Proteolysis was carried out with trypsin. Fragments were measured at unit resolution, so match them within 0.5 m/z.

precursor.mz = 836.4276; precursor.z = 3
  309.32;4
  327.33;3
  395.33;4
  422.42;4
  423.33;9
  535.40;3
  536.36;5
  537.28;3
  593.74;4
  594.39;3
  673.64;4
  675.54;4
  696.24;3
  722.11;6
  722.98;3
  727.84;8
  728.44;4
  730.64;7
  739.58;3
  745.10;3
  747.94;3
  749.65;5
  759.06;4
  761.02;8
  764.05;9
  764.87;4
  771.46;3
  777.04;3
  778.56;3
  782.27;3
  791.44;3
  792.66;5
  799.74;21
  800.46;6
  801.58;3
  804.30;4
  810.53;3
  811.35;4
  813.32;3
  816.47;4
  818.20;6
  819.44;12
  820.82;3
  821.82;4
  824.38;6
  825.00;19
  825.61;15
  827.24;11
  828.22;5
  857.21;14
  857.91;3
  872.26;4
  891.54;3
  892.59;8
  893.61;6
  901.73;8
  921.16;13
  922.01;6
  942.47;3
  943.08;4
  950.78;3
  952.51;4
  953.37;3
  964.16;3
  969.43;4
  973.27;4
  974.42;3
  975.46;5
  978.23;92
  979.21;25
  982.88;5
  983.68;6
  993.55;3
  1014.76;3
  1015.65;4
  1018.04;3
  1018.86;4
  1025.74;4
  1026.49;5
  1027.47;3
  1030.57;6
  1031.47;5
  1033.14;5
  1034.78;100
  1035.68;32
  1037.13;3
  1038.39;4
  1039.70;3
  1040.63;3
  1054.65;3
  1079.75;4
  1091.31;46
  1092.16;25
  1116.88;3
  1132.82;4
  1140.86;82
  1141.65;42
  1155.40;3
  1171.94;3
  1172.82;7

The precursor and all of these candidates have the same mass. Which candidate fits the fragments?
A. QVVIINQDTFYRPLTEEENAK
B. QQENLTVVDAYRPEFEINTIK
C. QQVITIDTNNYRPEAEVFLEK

It's A: QVVIINQDTFYRPLTEEENAK. b and y ions matched in the spectrum: 13 for A, 3 for B and 7 for C.

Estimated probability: 99%
Peaks accounted for:
  327.33 b3
  423.33 b4-NH3
  799.74 y13²⁺
  857.21 y14²⁺
  892.59 b8-H2O
  893.61 b8-H2O 13C
  921.16 y15²⁺
  978.23 y16²⁺
  1030.57 y9
  1034.78 y17²⁺
  1091.31 y18²⁺
  1140.86 y19²⁺